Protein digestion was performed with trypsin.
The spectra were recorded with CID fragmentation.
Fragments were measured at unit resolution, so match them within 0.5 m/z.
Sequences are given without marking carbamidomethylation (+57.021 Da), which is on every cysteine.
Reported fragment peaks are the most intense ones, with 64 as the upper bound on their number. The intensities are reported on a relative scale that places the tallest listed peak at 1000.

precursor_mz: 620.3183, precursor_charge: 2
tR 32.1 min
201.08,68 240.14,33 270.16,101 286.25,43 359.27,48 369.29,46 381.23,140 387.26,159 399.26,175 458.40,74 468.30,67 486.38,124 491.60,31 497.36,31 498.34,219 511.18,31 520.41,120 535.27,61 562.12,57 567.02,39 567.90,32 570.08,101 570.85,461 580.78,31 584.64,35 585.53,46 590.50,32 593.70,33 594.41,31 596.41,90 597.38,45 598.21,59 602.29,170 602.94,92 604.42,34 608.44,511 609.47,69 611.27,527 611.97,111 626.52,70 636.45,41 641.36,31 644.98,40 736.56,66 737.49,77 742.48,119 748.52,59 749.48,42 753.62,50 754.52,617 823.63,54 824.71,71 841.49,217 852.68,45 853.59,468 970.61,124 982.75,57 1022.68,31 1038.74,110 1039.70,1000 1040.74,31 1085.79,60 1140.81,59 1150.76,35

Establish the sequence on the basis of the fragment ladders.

The 2+ precursor at m/z 620.3183 corresponds to a neutral mass of 1238.622 Da.

The y ladder begins at 19.018 (water plus a proton) and is read from the C-terminus:
y2 270.16: +251.14 = a gap consistent with H + N
y3 399.26: +129.10 = E
y4 498.34: +99.08 = V
y5 626.52: +128.18 = K/Q
y6 754.52: +128.00 = K/Q
y7 853.59: +99.07 = V
y? 1039.70: +186.11 = a gap consistent with W, or A + D, or E + G, or S + V
y? 1140.81: +101.11 = T
From: last y ion; to: whole peptide (MH+); difference: 98.82 = V

b ions, from the N-terminus, starting at a proton (1.007):
b2 201.08: +200.07 = a gap consistent with A + E, or L/I + S, or T + V
b? 387.26: +186.18 = a gap consistent with W, or A + D, or E + G, or S + V
b? 486.38: +99.12 = V
b? 742.48: +256.10 = a mass that would fit K/Q + K/Q
b? 841.49: +99.01 = V
b? 970.61: +129.12 = E
Beyond the last b ion, up to the whole peptide (MH+, less water): 251.01 = a gap consistent with H + N

Sequence with mass gaps: VT{186.18}V(K/Q)(K/Q)VE{251.14}.

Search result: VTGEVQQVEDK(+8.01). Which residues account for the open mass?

GE weighs 186.064, for the gap of 186.18.
DK(+8.01) weighs 251.136, for the gap of 251.14.
The peptide's calculated mass is 1238.623 Da.

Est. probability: 99%
What each peak is:
mz,ion
201.08,b2
240.14,b3-H2O
270.16,y2
359.27,a4
369.29,b4-H2O
381.23,y3-H2O
387.26,b4
399.26,y3
458.40,a5
468.30,b5-H2O
486.38,b5
498.34,y4
520.41,y9²⁺
570.85,y10²⁺
596.41,b6-H2O
608.44,y5-H2O
611.27,precursor-H2O²⁺
626.52,y5
736.56,y6-H2O
737.49,y6-NH3
742.48,b7
754.52,y6
823.63,b8-H2O
841.49,b8
853.59,y7
970.61,b9
1022.68,y9-NH3
1039.70,y9
1040.74,y9 13C
1140.81,y10